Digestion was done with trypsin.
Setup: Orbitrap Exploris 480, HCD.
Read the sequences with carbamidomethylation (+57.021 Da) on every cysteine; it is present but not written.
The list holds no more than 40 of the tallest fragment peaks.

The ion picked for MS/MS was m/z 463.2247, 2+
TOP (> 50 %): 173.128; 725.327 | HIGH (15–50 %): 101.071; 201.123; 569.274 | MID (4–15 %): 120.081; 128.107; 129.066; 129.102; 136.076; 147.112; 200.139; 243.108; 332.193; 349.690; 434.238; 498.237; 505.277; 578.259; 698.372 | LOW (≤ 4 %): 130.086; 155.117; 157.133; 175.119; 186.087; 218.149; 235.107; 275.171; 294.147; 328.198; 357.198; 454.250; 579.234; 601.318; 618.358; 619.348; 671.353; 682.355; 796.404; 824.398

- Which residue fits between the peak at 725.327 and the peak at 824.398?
  The peaks are 99.071 apart, matching valine (V) with residue mass 99.068.

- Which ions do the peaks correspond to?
    173.128 a2
  725.327 y7
  201.123 b2
  129.102 y1-H2O
  578.259 y6
  120.081 imm. F
  200.139 y2-H2O
  332.193 y4
  147.112 y1
  130.086 y1-NH3
  275.171 y3
  824.398 y8
  218.149 y2
  186.087 internal GGA

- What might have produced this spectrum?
  TVFDMGGAK (very strong)
Likely also present: GANIAGFM[Oxidation]K/2 at m/z 462.73, with b2 129.066, b3 243.108, y2 294.147, y4 498.237, y5 569.274, y6 682.355, y7 796.404